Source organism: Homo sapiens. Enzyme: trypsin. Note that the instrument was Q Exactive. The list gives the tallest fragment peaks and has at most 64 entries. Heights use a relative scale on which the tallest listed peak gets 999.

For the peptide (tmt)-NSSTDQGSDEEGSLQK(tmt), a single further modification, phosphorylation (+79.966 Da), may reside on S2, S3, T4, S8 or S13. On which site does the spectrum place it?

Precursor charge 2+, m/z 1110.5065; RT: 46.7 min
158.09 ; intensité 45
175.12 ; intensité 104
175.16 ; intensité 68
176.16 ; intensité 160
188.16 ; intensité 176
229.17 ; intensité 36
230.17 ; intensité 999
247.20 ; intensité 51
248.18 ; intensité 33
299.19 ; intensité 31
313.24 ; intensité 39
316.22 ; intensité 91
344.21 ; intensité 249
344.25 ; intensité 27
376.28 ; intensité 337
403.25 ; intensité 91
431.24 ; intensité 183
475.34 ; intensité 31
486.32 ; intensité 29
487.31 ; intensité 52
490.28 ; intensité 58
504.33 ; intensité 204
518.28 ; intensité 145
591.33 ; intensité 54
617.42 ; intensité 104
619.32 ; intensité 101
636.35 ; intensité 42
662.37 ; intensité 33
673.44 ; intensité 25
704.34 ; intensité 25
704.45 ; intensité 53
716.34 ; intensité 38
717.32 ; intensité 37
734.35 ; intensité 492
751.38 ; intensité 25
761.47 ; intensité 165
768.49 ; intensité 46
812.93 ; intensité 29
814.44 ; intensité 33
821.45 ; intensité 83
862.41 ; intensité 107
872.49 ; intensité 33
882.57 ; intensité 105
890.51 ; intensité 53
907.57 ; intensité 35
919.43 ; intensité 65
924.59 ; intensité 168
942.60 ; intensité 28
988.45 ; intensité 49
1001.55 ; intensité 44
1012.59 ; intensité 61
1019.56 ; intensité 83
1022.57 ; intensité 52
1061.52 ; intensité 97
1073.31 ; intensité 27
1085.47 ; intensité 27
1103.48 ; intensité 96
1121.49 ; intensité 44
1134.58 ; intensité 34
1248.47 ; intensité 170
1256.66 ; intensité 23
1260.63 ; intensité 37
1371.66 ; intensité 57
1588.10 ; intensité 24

S8, not T4, is consistent with b4 at 619.32, b5 at 734.35 and b6 at 862.41. A fit to b3 at 518.28, b5 at 734.35 and b6 at 862.41 is obtained with S8 and not with S3. Putting the modification on S8 matches y5 at 761.47, y6 at 890.51 and y7 at 1019.56; putting it on S13 does not. The modification is placed on S8, which gives (tmt)-NSSTDQGS(ph)DEEGSLQK(tmt).

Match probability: 0.99
Identified fragments: 230.17 [cleaved tag], 734.35 [b5], 376.28 [y1], 344.21 [b1], 504.33 [y2], 431.24 [b2], 761.47 [y5], 518.28 [b3], 862.41 [b6], 617.42 [y3], 619.32 [b4], 1061.52 [precursor-98^2], 1103.48 [b9-98], 403.25 [a2], 316.22 [a1], 1019.56 [y7], 919.43 [b7], 490.28 [a3], 591.33 [a4], 890.51 [y6], 704.45 [y4], 487.31 [y2-17], 988.45 [b8-98], 1001.55 [y7-18], 716.34 [b5-18], 717.32 [b5-17], 1260.63 [y10-98], 1134.58 [y8], 486.32 [y2-18]